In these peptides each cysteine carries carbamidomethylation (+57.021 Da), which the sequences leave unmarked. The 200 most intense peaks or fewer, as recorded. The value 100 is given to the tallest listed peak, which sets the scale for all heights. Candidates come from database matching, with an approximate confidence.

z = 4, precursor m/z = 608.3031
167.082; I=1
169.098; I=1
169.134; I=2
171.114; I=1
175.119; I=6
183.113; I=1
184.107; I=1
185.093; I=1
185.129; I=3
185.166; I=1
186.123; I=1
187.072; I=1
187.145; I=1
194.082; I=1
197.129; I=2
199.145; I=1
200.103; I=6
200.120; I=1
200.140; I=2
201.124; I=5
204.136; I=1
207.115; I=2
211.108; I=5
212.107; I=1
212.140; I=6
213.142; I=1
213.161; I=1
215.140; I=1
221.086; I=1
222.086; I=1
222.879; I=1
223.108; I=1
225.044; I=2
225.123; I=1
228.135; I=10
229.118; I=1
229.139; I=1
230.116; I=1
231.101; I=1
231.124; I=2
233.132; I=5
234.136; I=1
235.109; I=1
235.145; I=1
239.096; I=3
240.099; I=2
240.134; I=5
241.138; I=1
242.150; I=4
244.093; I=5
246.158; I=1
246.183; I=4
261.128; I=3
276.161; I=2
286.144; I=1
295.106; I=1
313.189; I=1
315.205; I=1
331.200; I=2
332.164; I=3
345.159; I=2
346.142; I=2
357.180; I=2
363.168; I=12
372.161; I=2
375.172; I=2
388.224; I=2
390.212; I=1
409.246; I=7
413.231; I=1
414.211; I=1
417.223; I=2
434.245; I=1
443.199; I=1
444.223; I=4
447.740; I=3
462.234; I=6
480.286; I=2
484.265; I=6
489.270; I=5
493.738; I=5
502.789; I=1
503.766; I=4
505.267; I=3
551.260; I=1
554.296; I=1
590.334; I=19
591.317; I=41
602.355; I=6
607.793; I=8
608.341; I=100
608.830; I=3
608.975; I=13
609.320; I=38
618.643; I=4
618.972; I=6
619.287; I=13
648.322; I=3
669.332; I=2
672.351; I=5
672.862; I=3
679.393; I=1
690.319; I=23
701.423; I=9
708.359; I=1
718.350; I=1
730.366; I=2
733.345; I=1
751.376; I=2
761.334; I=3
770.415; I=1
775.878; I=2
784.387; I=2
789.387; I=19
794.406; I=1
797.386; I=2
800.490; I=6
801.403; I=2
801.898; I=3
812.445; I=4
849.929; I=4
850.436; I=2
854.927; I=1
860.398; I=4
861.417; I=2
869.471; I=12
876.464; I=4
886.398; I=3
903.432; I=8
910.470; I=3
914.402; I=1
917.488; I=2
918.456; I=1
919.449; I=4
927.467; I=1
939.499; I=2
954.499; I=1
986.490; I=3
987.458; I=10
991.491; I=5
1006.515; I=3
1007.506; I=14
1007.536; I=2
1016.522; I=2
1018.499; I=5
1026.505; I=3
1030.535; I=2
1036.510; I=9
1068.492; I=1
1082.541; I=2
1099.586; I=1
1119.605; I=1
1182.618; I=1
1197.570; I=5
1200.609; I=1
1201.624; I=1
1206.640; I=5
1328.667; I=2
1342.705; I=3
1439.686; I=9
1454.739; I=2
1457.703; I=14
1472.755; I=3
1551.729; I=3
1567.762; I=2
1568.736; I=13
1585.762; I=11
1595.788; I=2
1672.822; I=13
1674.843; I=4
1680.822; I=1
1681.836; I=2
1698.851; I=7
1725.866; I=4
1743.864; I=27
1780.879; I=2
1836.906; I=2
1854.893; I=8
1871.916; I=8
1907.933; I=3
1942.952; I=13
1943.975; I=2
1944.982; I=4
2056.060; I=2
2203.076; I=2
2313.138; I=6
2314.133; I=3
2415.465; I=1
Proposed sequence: VQM(ox)LAQAAEEHSLHGGTGIAHTR [high, 99%]
Mods: oxidation on M3 | Molecular formula: C101H164N34O34S | Share of listed intensity explained: 21% | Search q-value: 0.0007 | Protein: Glutamine--fructose-6-phosphate aminotransferase [isomerizing] (glmS, A0A7H8UBY8) | Organism: Enterobacter cloacae | Precursor neutral mass: 2429.183 Da
Annotation: 175.119: y1, 200.140: a2, 207.115: y3²⁺, 211.108: b2-NH3, 228.135: b2, 229.139: b2+i, 242.150: internal-GIA, 313.189: internal-LAQ, 332.164: internal-M(ox)LA, 375.172: b3, 413.231: y3, 484.265: y4, 503.766: y10²⁺, 648.322: y19³⁺, 669.332: b6-H2O, 672.351: y13²⁺, 801.403: y15²⁺, 801.898: y15²⁺+i, 812.445: y8, 869.471: y9, 927.467: y18-H2O²⁺, 1006.515: y10, 1119.605: y11, 1206.640: y12, 1454.739: y14-H2O, 1472.755: y14, 1672.822: y16, 1725.866: y17-H2O, 1743.864: y17, 1854.893: y18-NH3, 1871.916: y18, 1942.952: y19, 2056.060: y20, 2203.076: y21, 2313.138: y22-H2O, 2314.133: y22-H2O+i

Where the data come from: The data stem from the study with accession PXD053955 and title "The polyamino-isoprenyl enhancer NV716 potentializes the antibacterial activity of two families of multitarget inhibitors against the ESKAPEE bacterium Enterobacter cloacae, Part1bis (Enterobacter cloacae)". Origin (species): Enterobacter cloacae. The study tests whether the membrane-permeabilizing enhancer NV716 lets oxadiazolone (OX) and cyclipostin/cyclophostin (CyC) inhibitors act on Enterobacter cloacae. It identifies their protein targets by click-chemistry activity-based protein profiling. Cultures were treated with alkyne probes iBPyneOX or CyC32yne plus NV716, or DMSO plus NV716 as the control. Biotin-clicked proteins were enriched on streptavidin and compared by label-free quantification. Experimental condition: strain: ATCC 23355; material: cell lysate; extract: streptavidin enrichment of click-labelled proteins. Proteins were subjected to digestion with trypsin. Data were collected on Q Exactive Plus. Note that fragments of known charge are reported as if singly charged.